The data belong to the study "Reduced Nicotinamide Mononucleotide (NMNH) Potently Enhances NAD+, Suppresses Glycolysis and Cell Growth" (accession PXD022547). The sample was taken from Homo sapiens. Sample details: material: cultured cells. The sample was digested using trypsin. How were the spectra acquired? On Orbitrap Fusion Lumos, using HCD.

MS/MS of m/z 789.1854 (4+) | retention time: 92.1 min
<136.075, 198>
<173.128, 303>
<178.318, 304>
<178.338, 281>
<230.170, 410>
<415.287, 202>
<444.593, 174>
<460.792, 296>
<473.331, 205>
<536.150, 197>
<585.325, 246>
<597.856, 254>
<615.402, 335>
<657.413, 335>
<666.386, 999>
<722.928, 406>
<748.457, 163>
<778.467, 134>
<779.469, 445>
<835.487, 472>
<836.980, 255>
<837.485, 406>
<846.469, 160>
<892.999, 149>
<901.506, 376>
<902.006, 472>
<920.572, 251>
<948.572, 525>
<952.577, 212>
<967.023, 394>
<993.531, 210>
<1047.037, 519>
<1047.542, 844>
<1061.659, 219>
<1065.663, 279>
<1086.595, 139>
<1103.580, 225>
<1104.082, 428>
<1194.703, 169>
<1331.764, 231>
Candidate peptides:
1. SLGK(tmt)YGIIC(cam)MEDLIHEIYTVGK(tmt)R	99%
Modifications: a TMT 6/10/11-plex tag on K4, carbamidomethylation on C9 and a TMT 6/10/11-plex tag on K22 | Chemical formula: C136[13C]8H235N33[15N]2O39S2 | Matched intensity: 82% | Bonds covered: 14 of 22 | Protein match: Large ribosomal subunit protein uL30 (RPL7, P18124) | Protein positions: 178-200 | Species: Homo sapiens | Measured neutral mass: 3152.712 Da
Interpreted peaks:
<136.075, 198> [Imm-Y]
<173.128, 303> [a2]
<178.318, 304> [?]
<178.338, 281> [?]
<230.170, 410> [whole tag]
<415.287, 202> [int(GK(tmt))]
<444.593, 174> [y9+++]
<460.792, 296> [?]
<473.331, 205> [?]
<536.150, 197> [int(C(cam)MED)]
<585.325, 246> [?]
<597.856, 254> [y8++]
<615.402, 335> [b4]
<657.413, 335> [?]
<666.386, 999> [y9++]
<722.928, 406> [y10++]
<748.457, 163> [?]
<778.467, 134> [b5]
<779.469, 445> [y11++]
<835.487, 472> [b6]
<836.980, 255> [y12++]
<837.485, 406> [y12++ iso1]
<846.469, 160> [?]
<892.999, 149> [y13-NH3++]
<901.506, 376> [y13++]
<902.006, 472> [y13++ iso1]
<920.572, 251> [a7]
<948.572, 525> [b7]
<952.577, 212> [y6]
<967.023, 394> [y14++]
<993.531, 210> [?]
<1047.037, 519> [y15++]
<1047.542, 844> [y15++ iso1]
<1061.659, 219> [b8]
<1065.663, 279> [y7]
<1086.595, 139> [?]
<1103.580, 225> [y16++]
<1104.082, 428> [y16++ iso1]
<1194.703, 169> [y8]
<1331.764, 231> [y9]